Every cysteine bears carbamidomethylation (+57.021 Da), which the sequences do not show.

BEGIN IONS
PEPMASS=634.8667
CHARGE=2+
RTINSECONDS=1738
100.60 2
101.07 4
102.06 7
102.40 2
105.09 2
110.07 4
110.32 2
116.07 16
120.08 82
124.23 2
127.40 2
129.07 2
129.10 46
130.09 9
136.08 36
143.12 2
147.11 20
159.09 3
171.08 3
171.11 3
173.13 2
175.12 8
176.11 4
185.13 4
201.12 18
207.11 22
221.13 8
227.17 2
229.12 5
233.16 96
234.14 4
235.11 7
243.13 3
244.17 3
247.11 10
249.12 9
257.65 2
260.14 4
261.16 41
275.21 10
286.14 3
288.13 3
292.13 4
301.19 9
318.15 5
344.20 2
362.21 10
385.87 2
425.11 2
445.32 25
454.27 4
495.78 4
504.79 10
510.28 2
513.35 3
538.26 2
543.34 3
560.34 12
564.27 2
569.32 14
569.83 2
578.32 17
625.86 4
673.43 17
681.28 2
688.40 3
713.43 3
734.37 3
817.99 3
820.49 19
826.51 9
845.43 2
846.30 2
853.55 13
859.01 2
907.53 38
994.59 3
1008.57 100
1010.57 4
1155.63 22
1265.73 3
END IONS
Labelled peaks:
ion	m/z
y1	147.11
y2	275.21
y4	445.32
y5	560.34
y6	673.43
y7	820.49
y8	907.53
y8 2+	454.27
y9	1008.57
y9 2+	504.79
y10	1155.63
y10 2+	578.32
b2	261.16
b3	362.21
y1-H2O	129.10
y1-NH3	130.09
y9-H2O 2+	495.78
y10-H2O 2+	569.32
b3-H2O	344.20
a2	233.16
parent-H2O 2+	625.86
GL-CO internal	143.12
GL internal	171.11
LD-CO internal	201.12
SF-CO internal	207.11
FT-CO internal	221.13
LD internal	229.12
SF internal	235.11
FT internal	249.12
LDG internal	286.14
immonium F	120.08
Best candidate: IFTSFLDGLKK - 0.99
Mods: none; Elemental formula: C61H97N13O16; Bonds covered: 9 of 10; Protein match: Alkyldihydroxyacetonephosphate synthase, peroxisomal (AGPS, O00116); Organism: Homo sapiens; Stretches of unproven order: G8-L9

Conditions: Organism(s): Homo sapiens. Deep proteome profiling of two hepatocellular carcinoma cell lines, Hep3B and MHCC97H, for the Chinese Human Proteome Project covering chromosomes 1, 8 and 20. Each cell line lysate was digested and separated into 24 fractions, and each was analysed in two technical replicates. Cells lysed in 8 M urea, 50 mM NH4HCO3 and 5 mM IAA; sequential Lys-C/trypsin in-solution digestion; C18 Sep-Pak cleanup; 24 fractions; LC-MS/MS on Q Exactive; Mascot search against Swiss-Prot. MS/MS fragmentation: HCD.